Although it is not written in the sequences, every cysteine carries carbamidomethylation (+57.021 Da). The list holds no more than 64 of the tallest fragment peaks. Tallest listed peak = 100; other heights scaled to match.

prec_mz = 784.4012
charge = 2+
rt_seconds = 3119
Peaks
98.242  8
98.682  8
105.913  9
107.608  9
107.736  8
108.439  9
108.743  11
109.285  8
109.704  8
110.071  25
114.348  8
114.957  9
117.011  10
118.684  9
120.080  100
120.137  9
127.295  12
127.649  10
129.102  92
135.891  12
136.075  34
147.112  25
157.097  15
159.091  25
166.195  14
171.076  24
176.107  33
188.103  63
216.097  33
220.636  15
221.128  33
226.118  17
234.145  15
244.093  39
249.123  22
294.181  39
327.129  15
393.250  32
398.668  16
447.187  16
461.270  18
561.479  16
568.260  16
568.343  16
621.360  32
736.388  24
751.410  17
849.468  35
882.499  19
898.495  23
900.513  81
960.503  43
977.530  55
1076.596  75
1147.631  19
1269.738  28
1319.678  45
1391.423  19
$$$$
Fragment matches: imm. F (120.080), y_1-H2O (129.102), y_1 (147.112), a_2 (221.128), internal-DGA (244.093), b_2 (249.123), y_2 (294.181), y_3 (393.250), y_5 (621.360), y_6 (736.388), y_7 (849.468), y_8-NH3 (960.503), y_8 (977.530), y_9 (1076.596), y_10 (1147.631), y_12 (1319.678)
ID: FTDGAVQLDLDVFK (99%)
Chemical formula: C72H110N16O23
Matched intensity: 48%
Backbone bonds with an ion: 10 of 13
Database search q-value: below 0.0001
Observed mass: 1566.788 Da
Order not shown by the fragments: F1-T2, D3-G4, L10-D11

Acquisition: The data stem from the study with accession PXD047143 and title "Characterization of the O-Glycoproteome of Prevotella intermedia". The sample was prepared from Prevotella intermedia ATCC 25611 = DSM 20706. Conditions of this sample: strain: ATCC 25611. Proteins were proteolysed with trypsin. Run on Orbitrap Fusion Lumos.